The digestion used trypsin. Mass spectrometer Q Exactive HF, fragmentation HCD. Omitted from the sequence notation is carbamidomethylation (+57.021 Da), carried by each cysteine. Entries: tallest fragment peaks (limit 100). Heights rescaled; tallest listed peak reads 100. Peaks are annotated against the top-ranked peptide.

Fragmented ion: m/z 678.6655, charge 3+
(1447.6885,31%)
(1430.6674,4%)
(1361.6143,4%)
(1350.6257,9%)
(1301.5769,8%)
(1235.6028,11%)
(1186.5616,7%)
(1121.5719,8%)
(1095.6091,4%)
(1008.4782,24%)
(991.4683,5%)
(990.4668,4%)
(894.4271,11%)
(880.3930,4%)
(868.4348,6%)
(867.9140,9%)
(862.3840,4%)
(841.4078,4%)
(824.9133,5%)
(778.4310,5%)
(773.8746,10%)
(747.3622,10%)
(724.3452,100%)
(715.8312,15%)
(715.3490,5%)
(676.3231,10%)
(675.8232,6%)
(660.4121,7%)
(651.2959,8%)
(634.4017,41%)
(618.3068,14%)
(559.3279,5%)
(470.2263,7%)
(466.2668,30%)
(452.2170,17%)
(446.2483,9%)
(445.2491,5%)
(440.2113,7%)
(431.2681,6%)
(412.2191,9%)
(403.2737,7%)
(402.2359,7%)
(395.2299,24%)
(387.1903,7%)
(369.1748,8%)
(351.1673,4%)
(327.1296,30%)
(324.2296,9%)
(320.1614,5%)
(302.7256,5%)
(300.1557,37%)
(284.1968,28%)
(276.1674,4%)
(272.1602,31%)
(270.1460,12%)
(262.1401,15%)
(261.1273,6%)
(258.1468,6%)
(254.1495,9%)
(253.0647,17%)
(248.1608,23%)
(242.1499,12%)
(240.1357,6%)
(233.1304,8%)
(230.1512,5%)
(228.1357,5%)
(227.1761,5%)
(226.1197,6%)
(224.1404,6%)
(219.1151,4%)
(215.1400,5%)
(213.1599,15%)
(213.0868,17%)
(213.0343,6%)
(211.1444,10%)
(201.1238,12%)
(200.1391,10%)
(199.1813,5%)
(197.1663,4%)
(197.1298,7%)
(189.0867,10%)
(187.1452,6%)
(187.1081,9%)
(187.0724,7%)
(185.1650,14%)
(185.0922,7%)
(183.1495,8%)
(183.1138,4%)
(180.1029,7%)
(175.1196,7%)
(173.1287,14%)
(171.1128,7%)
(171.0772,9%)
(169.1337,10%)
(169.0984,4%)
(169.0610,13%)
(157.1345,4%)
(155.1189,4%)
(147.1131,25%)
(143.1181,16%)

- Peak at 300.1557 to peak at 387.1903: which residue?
  Gap 87.0346: serine (S), residue mass 87.0320.

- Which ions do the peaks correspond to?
  724.3452 → y12 2+
300.1557 → b3
272.1602 → a3
1447.6885 → y12
327.1296 → internal PDN
147.1131 → y1
1008.4782 → y8
715.8312 → y12-NH3 2+
262.1401 → y2
618.3068 → y10 2+
169.0610 → b2-H2O
894.4271 → y7
1235.6028 → y10
773.8746 → y13 2+
747.3622 → y6
676.3231 → y5
867.9140 → y15 2+
1350.6257 → y11
1121.5719 → y9
369.1748 → b4-H2O
440.2113 → internal PDNI
470.2263 → b5-H2O
187.0724 → b2
387.1903 → b4
240.1357 → internal GLS-H2O
258.1468 → internal GLS
675.8232 → y11 2+
715.3490 → y12-H2O 2+
991.4683 → y8-H2O iso1
1430.6674 → y12-NH3
990.4668 → y8-H2O

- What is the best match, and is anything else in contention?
  [Acetyl]-SGLSTVPDNINFAREEDK (99%)

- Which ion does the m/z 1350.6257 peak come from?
  The peak at m/z 1350.6257 is assigned to y11, which represents the last 11 residues (DNINFAREEDK), charge 1+.